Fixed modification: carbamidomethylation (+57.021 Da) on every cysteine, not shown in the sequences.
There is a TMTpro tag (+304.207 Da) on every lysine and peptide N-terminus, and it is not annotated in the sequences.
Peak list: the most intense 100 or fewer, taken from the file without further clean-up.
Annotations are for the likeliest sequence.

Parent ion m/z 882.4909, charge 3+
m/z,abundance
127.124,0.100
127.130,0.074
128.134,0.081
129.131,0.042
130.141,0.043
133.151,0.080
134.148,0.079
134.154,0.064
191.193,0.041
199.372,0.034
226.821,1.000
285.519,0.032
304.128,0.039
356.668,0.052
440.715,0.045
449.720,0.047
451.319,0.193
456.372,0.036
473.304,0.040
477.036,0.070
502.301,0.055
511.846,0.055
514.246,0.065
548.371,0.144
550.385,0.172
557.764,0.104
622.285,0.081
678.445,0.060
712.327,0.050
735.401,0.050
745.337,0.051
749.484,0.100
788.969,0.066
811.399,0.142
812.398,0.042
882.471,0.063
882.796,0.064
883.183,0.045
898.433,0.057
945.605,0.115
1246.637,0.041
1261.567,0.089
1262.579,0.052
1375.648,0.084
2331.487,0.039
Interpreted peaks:
451.319  y1
550.385  y2
811.399  b4
945.605  y6
749.484  y4
127.124  tag reporter
1261.567  b8
128.134  tag reporter
133.151  tag reporter
134.148  tag reporter
127.130  tag reporter
134.154  tag reporter
678.445  y3
898.433  b5
1262.579  b8 M+1
712.327  b3
130.141  tag reporter
129.131  tag reporter
812.398  b4 M+1
473.304  y6(2+)
Best hit: M(+15.99)EMVSFSELVLNPVAQVK [favoured]; else MEM(+15.99)VSFSELVLNPVAQVK [outside chance]
The doubt is over which residue is modified.
Neutral mass: 2644.451 Da

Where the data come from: enzyme=trypsin. The peptides were measured on Orbitrap Fusion Lumos.